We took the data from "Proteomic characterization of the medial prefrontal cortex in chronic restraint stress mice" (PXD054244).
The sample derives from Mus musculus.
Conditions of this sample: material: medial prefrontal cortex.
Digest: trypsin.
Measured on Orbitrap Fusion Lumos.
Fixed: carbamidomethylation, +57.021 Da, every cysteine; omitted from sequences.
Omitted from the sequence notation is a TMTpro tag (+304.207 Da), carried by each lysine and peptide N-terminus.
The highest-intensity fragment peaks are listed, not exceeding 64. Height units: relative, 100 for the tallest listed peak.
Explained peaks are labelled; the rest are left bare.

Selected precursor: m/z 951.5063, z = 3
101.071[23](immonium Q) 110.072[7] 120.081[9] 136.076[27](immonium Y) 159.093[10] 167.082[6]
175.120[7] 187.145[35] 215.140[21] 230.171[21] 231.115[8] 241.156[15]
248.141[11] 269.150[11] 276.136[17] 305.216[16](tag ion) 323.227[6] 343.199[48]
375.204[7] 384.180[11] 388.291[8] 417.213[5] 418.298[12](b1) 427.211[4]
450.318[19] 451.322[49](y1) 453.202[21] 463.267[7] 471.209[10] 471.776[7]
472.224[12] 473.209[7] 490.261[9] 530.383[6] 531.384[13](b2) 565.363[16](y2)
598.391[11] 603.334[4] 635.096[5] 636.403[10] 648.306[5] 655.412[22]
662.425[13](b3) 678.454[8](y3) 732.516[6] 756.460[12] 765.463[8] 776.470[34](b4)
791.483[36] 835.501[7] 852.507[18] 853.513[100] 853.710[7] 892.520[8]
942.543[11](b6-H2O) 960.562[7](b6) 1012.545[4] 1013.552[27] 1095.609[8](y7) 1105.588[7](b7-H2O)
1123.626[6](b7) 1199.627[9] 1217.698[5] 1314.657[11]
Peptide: LIMNPSYYSLGDVSQDSINK
Probability correct: 0.99
Could also be: none
Mods: only the fixed ones; Precursor mass error: +1.7 ppm; Bonds covered: 10 of 19; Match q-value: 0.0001; Neutral mass: 2851.497 Da; Stretches of unproven order: P5-S6, Y8-V13, S14-S17